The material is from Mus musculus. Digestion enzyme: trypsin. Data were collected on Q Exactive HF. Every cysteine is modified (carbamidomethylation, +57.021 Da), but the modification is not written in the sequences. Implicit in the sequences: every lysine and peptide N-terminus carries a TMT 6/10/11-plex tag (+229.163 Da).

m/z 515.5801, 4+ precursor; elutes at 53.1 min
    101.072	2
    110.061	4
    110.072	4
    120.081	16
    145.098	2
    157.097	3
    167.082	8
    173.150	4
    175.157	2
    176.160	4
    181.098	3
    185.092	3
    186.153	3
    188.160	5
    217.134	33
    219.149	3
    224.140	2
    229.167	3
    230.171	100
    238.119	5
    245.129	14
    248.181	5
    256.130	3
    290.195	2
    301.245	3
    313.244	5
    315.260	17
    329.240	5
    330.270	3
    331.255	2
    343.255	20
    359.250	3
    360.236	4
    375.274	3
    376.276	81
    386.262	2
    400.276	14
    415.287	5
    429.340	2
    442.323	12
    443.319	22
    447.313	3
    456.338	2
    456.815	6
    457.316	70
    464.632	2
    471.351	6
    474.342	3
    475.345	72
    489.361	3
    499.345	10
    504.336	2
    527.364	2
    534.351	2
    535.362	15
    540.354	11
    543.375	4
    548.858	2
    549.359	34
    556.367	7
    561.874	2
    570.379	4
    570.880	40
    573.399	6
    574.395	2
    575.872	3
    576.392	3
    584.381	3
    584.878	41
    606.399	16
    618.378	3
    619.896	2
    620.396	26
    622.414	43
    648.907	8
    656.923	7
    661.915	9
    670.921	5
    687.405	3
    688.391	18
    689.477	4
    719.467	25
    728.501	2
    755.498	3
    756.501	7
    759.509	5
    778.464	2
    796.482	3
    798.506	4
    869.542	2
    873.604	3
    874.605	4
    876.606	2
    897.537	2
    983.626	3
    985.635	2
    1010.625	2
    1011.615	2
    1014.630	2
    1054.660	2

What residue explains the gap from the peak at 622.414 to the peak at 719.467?
Observed 97.053, residue mass 97.053, matched to proline (P).

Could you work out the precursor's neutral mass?
That works out to 2058.291 Da: (m/z − 1.00728) × 4.

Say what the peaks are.
m/z 376.276: y(1) +K
m/z 475.345: y(2) +V
m/z 622.414: y(3) +F
m/z 719.467: y(4) +P
m/z 360.236: y(4)^2
m/z 343.255: b(1) +I
m/z 400.276: b(2) +G
m/z 499.345: b(3) +V
m/z 556.367: b(4) +G
m/z 457.316: b(5)^2 +K
m/z 549.359: b(7)^2 +PS
m/z 584.878: b(8)^2 +A
m/z 620.396: b(9)^2 +A
m/z 670.921: b(10)^2 +T
m/z 359.250: y(1)-NH3
m/z 540.354: b(7)-H2O^2
m/z 575.872: b(8)-H2O^2
m/z 661.915: b(10)-H2O^2
m/z 315.260: a(1)
m/z 471.351: a(3)
m/z 157.097: internal GV
m/z 167.082: internal PS-H2O
m/z 185.092: internal PS
m/z 217.134: internal PF-CO
m/z 238.119: internal PSA-H2O
m/z 245.129: internal PF
m/z 256.130: internal PSA
m/z 415.287: internal GK
m/z 120.081: imm F
m/z 230.171: cleaved tag

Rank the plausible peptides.
  IGVGKPSAATPFVK: 99%